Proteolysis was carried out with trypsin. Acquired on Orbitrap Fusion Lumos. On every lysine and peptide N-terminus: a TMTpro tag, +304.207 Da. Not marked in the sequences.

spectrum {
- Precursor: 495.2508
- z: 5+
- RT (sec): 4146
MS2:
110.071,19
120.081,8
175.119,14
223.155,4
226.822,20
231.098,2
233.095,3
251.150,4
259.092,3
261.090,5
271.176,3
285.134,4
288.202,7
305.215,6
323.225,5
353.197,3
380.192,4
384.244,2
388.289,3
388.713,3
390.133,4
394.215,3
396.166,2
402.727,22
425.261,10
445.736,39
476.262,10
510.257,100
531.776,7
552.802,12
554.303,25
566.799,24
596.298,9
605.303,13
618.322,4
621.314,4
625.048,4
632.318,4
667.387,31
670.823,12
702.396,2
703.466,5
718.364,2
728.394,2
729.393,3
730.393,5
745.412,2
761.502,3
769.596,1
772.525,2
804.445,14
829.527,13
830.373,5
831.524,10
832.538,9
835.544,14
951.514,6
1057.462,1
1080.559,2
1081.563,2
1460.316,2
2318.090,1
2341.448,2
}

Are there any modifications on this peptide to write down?
No, none to report.

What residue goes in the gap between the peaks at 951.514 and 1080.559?
Observed difference: 129.045. Matching residue: glutamate (E). Residue mass: 129.043.

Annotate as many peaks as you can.
175.119: y1, 288.202: y2, 425.261: y3, 554.303: y4, 667.387: y5, 804.445: y6, 402.727: y6^2+, 951.514: y7, 476.262: y7^2+, 1080.559: y8, 605.303: y9^2+, 670.823: y10^2+, 353.197: b3^2+, 388.713: b4^2+, 445.736: b5^2+, 510.257: b6^2+, 566.799: b7^2+, 632.318: b8^2+, 271.176: y2-NH3, 394.215: y6-NH3^2+, 531.776: y8-H2O^2+, 596.298: y9-H2O^2+, 718.364: y11-H2O^2+, 223.155: internal HI-CO, 231.098: internal EE-CO, 233.095: internal ME-CO, 251.150: internal HI, 259.092: internal EE, 261.090: internal ME, 285.134: internal FH, 380.192: internal HIE, 390.133: internal MEE, 110.071: imm H, 120.081: imm F, 305.215: whole tag, 1081.563: y8 iso1

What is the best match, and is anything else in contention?
EDRANELMEEFHIEHLR
Probability correct: 99%
Runners-up: none

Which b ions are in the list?
b3, b4, b5, b6, b7 and b8.

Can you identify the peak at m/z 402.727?
Peak m/z 402.727 -> y6^2+: the last 6 residues (HIEHLR), charge 2+.

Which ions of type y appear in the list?
y1, y2, y3, y4, y5, y6, y7, y8, y9 and y10.

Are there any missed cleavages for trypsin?
Yes; the enzyme missed 1, after R3.